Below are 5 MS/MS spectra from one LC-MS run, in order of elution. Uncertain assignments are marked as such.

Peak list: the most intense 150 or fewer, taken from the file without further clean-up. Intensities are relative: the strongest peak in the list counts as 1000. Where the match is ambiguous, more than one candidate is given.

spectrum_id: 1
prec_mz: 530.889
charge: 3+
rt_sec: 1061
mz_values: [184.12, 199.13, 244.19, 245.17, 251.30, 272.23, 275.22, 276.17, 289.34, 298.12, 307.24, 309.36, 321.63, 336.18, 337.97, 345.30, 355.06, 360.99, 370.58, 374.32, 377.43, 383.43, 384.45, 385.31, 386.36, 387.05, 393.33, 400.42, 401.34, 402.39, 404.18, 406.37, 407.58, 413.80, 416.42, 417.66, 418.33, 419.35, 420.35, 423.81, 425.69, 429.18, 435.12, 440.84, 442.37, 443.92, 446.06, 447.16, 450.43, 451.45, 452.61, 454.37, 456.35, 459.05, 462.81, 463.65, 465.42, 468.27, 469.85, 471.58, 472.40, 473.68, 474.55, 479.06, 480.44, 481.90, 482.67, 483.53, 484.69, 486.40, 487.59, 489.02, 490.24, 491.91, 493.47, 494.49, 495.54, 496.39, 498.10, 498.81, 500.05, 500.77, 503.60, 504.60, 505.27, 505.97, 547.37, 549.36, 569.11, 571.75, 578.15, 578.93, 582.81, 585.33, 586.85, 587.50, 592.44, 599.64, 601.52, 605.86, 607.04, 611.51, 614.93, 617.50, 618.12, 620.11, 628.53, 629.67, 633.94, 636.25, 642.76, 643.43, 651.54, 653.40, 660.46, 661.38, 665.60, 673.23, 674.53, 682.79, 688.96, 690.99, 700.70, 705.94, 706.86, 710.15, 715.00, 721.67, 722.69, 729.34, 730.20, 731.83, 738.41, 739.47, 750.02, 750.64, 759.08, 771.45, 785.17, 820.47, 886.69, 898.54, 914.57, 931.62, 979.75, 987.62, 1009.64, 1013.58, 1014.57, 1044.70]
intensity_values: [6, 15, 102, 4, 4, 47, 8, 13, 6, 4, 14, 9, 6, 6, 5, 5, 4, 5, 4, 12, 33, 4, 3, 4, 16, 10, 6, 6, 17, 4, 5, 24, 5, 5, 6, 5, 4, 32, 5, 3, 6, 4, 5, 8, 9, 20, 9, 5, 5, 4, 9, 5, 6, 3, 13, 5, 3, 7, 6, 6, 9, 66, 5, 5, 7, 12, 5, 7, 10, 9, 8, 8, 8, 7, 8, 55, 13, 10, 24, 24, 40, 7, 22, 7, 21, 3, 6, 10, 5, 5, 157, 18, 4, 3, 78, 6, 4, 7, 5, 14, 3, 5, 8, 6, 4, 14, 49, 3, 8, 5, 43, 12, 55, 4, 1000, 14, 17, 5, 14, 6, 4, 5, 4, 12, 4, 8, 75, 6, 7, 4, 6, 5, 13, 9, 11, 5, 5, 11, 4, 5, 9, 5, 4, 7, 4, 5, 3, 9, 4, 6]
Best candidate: (cam)-DVM(ox)QGTDEHVVC(cam)K
Estimated probability: 0.50
Not ruled out: D(cam)VM(ox)QGTDEHVVC(cam)K - 0.10
The doubt is over which residue is modified.
What each peak is (best match):
a(2): 244.19
b(2): 272.23
y(6)-H2O 2+: 377.43
y(3): 406.37
b(3): 419.35
b(3) isotope: 420.35
y(8) 2+: 494.49
y(4): 505.27
y(10)-H2O 2+: 578.15
y(10) 2+: 586.85
y(11)-H2O 2+: 651.54
y(11) 2+: 660.46

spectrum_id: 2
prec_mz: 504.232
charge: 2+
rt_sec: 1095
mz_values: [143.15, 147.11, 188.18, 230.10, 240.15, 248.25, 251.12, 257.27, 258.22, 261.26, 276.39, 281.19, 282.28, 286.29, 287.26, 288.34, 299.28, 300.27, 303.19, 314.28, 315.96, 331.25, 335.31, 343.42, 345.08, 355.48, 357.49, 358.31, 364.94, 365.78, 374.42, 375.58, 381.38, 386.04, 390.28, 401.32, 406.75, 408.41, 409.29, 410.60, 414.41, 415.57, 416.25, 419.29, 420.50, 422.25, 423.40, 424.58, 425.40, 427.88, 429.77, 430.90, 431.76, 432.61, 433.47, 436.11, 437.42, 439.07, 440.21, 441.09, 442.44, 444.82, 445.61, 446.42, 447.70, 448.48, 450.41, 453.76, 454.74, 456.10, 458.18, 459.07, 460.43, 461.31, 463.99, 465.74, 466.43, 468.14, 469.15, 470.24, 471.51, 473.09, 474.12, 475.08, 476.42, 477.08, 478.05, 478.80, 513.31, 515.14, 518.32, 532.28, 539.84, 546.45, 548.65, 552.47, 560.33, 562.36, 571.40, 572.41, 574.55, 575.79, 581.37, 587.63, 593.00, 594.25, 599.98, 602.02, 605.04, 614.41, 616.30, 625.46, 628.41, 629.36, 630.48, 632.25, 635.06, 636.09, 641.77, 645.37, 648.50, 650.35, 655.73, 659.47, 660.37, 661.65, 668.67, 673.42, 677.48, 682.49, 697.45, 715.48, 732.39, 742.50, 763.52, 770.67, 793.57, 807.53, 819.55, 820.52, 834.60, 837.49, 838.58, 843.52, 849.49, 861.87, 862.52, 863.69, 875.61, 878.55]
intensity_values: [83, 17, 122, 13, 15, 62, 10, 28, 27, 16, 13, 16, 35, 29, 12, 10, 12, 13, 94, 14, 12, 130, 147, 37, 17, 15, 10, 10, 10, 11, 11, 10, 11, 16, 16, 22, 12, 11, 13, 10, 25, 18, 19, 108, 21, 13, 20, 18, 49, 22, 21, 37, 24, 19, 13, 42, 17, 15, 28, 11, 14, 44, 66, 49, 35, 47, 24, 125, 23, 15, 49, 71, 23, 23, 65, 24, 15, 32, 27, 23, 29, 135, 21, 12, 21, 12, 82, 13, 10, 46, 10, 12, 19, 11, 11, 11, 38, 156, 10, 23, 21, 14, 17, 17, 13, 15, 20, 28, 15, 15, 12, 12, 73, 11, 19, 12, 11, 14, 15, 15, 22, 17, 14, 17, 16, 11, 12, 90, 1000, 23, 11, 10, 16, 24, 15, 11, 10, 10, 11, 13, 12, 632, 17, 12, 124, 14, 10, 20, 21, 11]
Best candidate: (cam)-LC(cam)DNLSTK
Estimated probability: 0.80
What each peak is:
a(1): 143.15
y(2): 248.25
a(2): 303.19
b(2): 331.25
y(3): 335.31
y(7) 2+: 419.29
y(4): 448.48
b(4): 560.33
y(5): 562.36
b(5): 673.42
y(6): 677.48
b(6)-H2O: 742.50
y(7): 837.49
y(7) isotope: 838.58

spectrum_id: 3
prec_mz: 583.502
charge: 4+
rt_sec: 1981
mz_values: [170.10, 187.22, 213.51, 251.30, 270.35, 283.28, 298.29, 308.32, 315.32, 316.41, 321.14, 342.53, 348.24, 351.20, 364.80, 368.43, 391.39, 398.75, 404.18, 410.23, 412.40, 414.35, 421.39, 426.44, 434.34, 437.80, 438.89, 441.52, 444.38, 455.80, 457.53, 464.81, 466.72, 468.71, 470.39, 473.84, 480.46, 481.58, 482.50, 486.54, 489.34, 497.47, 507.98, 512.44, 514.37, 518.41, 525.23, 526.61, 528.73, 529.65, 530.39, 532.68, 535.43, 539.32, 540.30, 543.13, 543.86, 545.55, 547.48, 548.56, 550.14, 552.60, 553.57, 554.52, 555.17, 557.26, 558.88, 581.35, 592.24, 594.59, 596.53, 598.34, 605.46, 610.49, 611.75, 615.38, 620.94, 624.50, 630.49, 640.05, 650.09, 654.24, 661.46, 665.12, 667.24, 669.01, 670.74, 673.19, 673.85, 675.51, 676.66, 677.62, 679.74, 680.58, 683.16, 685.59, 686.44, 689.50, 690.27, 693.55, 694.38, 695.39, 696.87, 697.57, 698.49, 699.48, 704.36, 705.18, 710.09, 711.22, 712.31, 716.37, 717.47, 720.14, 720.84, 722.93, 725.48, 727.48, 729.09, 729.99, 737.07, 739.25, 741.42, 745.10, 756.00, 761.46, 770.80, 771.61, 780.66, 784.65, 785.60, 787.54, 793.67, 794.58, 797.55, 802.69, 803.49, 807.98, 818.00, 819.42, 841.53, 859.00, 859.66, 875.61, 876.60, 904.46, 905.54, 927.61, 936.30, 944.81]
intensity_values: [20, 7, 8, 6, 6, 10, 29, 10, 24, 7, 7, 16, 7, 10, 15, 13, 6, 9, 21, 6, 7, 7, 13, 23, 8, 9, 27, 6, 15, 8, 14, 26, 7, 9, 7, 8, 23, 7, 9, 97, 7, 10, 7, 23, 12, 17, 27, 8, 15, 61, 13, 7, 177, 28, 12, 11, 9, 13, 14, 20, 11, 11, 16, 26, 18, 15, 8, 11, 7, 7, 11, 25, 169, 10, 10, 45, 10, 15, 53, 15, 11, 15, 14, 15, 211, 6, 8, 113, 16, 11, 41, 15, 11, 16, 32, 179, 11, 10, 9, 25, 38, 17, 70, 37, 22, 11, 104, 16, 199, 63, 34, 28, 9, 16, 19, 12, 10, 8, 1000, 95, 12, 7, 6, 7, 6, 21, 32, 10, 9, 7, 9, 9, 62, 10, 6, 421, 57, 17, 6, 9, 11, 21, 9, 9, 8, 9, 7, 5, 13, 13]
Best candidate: WQQGN(deam)IFSC(cam)SVM(ox)HEALHNR
Estimated probability: 0.50
Not ruled out: WQQ(deam)GNIFSC(cam)SVM(ox)HEALHNR - 0.40; WQ(deam)QGNIFSC(cam)SVM(ox)HEALHNR - 0.05
The doubt is over which residue is modified.
What each peak is (best match):
b(2): 315.32
y(12) 3+: 486.54
y(8) 2+: 512.44
y(13) 3+: 535.43
y(4): 539.32
y(4) isotope: 540.30
y(10) 2+ or b(10) 2+: 605.46
b(5): 615.38
y(17)-H2O 3+: 667.24
y(17) 3+: 673.19
y(11) 2+: 685.59
y(12) 2+: 729.09
y(13) 2+: 802.69
y(14) 2+: 859.00

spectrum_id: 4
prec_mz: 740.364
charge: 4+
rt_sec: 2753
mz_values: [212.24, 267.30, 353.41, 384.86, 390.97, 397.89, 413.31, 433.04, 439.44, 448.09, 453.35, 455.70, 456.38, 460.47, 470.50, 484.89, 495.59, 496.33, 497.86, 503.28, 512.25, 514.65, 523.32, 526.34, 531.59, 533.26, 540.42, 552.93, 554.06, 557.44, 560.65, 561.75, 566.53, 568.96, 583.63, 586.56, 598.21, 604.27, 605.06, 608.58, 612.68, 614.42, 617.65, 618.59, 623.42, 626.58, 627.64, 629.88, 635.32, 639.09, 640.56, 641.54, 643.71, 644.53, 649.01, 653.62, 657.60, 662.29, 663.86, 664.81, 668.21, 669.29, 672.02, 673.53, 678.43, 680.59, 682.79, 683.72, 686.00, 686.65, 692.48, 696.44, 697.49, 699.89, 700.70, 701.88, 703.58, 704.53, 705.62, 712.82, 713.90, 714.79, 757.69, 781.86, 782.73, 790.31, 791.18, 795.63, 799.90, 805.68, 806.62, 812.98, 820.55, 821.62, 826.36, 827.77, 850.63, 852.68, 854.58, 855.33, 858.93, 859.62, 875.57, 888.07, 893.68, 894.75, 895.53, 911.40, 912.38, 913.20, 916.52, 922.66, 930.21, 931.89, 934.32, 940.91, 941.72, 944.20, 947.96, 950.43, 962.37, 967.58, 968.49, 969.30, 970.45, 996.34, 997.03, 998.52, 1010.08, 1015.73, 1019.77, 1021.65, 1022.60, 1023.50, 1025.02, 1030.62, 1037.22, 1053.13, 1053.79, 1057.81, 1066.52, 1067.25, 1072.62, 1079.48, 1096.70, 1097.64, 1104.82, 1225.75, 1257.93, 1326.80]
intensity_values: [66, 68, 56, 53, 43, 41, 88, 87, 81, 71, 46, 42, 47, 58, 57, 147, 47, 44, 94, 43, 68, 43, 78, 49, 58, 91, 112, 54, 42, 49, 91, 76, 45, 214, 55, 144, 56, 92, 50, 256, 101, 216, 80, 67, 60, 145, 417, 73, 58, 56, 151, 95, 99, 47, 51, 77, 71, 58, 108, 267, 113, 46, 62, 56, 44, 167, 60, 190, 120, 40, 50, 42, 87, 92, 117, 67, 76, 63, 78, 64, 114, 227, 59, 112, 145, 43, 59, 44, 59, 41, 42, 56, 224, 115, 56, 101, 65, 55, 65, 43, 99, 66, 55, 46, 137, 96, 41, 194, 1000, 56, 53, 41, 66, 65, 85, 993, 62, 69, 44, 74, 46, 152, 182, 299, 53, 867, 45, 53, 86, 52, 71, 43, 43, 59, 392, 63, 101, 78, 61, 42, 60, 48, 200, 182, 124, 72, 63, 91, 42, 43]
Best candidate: unknown

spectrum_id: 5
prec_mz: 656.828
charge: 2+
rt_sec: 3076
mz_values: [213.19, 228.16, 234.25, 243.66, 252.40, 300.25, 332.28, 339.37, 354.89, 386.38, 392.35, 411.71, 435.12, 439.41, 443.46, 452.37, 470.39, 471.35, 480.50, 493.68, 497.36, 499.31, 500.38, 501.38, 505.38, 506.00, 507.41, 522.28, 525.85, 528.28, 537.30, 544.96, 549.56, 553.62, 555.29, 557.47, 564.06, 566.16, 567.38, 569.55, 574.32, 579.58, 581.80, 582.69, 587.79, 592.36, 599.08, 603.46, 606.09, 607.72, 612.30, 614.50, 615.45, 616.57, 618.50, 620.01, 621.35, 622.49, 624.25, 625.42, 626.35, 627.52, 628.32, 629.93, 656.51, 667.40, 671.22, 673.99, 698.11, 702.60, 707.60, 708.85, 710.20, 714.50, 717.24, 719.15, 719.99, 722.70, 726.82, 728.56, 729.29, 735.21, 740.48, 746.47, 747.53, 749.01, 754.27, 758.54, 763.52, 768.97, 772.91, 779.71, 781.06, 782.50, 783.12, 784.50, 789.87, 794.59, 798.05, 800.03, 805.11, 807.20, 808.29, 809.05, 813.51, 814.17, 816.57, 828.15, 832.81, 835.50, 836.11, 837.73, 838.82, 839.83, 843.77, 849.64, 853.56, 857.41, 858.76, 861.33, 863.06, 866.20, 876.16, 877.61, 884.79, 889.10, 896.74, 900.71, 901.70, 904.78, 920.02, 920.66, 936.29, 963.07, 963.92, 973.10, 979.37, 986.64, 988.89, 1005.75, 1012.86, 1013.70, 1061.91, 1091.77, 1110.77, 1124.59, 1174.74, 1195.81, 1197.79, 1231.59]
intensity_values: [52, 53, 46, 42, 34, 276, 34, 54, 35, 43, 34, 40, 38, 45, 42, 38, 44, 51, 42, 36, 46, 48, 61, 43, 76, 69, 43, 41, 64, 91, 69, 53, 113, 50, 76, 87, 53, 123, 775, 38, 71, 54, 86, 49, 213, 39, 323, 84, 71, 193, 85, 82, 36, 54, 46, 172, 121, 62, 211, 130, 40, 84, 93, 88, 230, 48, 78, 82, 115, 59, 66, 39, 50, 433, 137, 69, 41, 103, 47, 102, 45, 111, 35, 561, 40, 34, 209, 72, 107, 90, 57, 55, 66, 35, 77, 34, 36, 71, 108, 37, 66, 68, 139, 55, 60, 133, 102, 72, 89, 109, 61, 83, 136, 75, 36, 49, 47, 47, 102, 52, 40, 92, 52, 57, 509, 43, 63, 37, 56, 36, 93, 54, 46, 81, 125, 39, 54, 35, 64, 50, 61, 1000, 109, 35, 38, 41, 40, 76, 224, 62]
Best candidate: LLQDEFPGIPSP
Estimated probability: 0.40
What each peak is:
y(3): 300.25
y(6): 567.38
y(7): 714.50
b(6): 746.47
b(6) isotope: 747.53
b(9): 1013.70
b(11): 1197.79

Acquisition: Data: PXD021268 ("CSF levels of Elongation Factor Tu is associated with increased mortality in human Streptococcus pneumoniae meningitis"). Taxonomy: Homo sapiens. Experimental condition: material: cerebrospinal fluid; clinical group: pneumococcal meningitis; time: hospital admission, before antibiotics. Protein digestion was performed with trypsin. The instrument in this experiment was LTQ Orbitrap; ions were fragmented by CID. MS2 resolution: low (0.5 m/z tolerance).